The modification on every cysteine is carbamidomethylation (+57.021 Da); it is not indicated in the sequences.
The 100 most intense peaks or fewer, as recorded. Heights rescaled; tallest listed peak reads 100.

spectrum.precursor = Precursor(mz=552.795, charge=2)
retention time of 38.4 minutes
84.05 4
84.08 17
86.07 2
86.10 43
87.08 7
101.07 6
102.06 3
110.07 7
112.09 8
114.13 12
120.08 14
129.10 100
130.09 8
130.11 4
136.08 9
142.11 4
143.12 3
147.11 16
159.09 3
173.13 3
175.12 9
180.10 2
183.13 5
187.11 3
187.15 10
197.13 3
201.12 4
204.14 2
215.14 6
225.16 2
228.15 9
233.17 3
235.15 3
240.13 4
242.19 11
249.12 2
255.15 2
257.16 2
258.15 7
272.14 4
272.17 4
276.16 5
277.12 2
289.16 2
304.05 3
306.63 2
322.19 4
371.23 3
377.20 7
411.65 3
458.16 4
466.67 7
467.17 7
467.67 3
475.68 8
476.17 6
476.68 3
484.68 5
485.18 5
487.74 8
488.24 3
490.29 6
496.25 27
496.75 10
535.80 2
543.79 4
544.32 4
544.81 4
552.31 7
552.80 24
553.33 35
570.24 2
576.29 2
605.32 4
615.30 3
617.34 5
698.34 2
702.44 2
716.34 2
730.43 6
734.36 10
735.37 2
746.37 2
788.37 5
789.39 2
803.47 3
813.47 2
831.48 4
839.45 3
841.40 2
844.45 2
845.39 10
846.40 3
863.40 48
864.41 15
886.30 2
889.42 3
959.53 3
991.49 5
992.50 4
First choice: LKEEDLTEK 0.99
Modified residues: none
Elemental formula: C47H81N11O19
Theoretical neutral mass: 1103.5710 Da
Share of listed intensity explained: 56%
Cleavages seen: 8 of 8
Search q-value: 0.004
Source protein: Cystathionine beta-synthase (CBS, P35520)
Taxon: Homo sapiens
Measured neutral mass: 1103.575 Da
Cleavage: one end was not made by the enzyme
Fragment annotation:
| m/z | ion |
|---|---|
| 84.05 | immonium E-H2O |
| 84.08 | immonium K-NH3 |
| 86.10 | immonium L/I |
| 102.06 | immonium E |
| 129.10 | y1-H2O |
| 130.09 | y1-NH3 |
| 130.11 | y1-H2O M+1 |
| 147.11 | y1 |
| 225.16 | b2-NH3 |
| 242.19 | b2 |
| 258.15 | y2-H2O |
| 276.16 | y2 |
| 371.23 | b3 |
| 377.20 | y3 |
| 487.74 | y8-NH3++ |
| 488.24 | y8-NH3++ M+1 |
| 490.29 | y4 |
| 496.25 | y8++ |
| 496.75 | y8++ M+1 |
| 543.79 | precursor-H2O++ |
| 552.80 | precursor++ |
| 605.32 | y5 |
| 615.30 | b5 |
| 734.36 | y6 |
| 735.37 | y6 M+1 |
| 845.39 | y7-H2O |
| 846.40 | y7-H2O M+1 |
| 863.40 | y7 |
| 864.41 | y7 M+1 |
| 991.49 | y8 |
| 992.50 | y8 M+1 |

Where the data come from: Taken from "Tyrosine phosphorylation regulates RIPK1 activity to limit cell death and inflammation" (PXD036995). Organism(s): Homo sapiens. Recorded for this sample: strain: HEK293T; material: cells; genotype: overexpression of Flag-tagged human RIPK1; treatment: anti-Flag pull-down of Flag-RIPK1; extract: anti-Flag immunoprecipitate, in-gel tryptic digest. The peptides come from proteins digested with trypsin. The spectra come from Orbitrap Fusion, and fragmentation was by HCD.